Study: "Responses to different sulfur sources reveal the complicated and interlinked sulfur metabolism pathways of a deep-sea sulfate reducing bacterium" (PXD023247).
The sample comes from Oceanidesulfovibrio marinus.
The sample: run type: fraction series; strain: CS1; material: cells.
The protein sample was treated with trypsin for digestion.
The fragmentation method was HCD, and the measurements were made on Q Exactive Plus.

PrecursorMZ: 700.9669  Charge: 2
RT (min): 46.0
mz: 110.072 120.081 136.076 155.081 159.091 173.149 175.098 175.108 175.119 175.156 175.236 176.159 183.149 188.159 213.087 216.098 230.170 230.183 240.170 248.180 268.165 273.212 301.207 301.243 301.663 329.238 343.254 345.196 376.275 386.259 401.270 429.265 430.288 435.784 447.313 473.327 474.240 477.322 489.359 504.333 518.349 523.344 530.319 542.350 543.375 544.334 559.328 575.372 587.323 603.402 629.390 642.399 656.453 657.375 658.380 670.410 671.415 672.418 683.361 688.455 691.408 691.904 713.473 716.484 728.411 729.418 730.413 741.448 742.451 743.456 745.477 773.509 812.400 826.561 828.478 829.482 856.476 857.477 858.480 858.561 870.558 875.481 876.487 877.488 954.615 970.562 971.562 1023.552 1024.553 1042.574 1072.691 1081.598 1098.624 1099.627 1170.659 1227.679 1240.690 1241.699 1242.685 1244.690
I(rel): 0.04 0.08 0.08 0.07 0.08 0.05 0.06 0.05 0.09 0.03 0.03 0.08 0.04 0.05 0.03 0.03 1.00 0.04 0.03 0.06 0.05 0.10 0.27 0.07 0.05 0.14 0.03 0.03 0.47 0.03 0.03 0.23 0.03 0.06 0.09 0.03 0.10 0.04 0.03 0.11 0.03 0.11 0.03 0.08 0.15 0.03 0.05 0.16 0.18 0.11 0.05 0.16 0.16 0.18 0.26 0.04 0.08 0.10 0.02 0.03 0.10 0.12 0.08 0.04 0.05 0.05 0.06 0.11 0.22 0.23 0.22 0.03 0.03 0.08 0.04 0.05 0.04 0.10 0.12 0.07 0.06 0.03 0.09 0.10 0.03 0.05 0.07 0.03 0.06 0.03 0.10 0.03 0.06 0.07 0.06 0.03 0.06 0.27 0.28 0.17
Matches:
1. [TMT6plex]-VTLIGIGAAK[TMT6plex] - 99%
Molecular formula: C59[13C]8H119N13[15N]2O16; Calculated monoisotopic mass: 1399.9168 Da; Precursor mass error: +1.7 ppm; Explained intensity: 31%; Backbone bonds with an ion: 9 of 9; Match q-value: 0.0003; Species: Oceanidesulfovibrio marinus; Stretches of unproven order: none
Peak labels: intact tag (230.170), a1 (301.243), b1 (329.238), y1 (376.275), b2 (430.288), y2 (447.313), y3 (518.349), b3 (543.375), y4 (575.372), b4 (656.453), y5 (688.455), b5 (713.473), y6 (745.477), b6 (826.561), y7 (858.561), b8 (954.615), y9 (1072.691)